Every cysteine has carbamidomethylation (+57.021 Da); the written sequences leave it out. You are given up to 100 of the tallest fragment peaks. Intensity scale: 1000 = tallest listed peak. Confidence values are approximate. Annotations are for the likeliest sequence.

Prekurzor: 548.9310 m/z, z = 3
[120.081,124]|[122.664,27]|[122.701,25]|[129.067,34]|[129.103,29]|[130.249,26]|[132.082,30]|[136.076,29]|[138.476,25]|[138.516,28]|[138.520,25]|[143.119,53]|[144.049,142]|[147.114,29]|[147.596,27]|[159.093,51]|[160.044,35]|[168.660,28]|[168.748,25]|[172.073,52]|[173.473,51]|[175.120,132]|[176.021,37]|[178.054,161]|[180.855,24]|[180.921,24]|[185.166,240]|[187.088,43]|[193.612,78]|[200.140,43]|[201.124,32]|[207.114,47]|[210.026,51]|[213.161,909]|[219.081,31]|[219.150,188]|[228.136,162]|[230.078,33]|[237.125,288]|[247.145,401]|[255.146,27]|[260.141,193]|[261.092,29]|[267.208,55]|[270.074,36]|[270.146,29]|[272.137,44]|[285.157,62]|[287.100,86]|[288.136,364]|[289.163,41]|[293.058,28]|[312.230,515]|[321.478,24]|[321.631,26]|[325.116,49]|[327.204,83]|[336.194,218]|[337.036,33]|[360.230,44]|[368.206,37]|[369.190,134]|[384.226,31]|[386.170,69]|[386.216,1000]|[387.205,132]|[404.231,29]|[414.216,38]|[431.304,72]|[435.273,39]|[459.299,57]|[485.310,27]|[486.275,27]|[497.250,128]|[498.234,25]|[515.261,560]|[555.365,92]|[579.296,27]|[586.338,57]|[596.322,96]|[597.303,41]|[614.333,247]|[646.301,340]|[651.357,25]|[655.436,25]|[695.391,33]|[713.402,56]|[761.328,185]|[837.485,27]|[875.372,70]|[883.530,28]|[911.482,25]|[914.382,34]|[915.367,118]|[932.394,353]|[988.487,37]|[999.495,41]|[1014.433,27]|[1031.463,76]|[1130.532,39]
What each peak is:
386.216 → y_3+
515.261 → b_4+
288.136 → b_2+
932.394 → y_8+
646.301 → y_5+
614.333 → b_5+
260.141 → a_2+
761.328 → y_6+
228.136 → internal-VQ
369.190 → b_3-H2O+
175.120 → y_1+
387.205 → b_3+
497.250 → b_4-H2O+
915.367 → y_8-NH3+
596.322 → b_5-H2O+
287.100 → internal-GND
327.204 → internal-VQV
193.612 → y_3++
1031.463 → y_9+
875.372 → y_7+
386.170 → internal-VGND
586.338 → a_5+
713.402 → b_6+
172.073 → internal-GN
159.093 → Imm-W
272.137 → y_2-NH3+
200.140 → internal-VQ-CO
999.495 → b_9+
597.303 → b_5-NH3+
289.163 → y_2+
1130.532 → b_10+
414.216 → internal-WVQ
368.206 → y_3-H2O+
914.382 → y_8-H2O+
695.391 → b_6-H2O+
230.078 → internal-ND
384.226 → internal-QVVG
261.092 → internal-ME
1014.433 → y_9-NH3+
498.234 → b_4-NH3+
Best match: TWVQVVGNDMEPNR (near certain, 99%)
Modifications: none
Chemical formula: C70H109N21O23S
Monoisotopic mass: 1643.7726 Da
Mass error: -0.9 ppm
Protein: S-layer protein (KsCSTR_09970, A0A6G7GLF5)
Position in protein: 786-799
Residues whose order the peaks leave open: T1-W2

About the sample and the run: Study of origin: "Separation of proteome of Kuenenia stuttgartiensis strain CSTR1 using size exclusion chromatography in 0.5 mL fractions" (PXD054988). The sample analysed here came from Candidatus Kuenenia stuttgartensis. Sample details: run type: fraction series; strain: CSTR1; material: cell extract; extract: size exclusion fraction F4 (0.5 mL); fraction: F4. The digest was prepared with trypsin. Fragmentation by HCD; spectra measured on Orbitrap Fusion.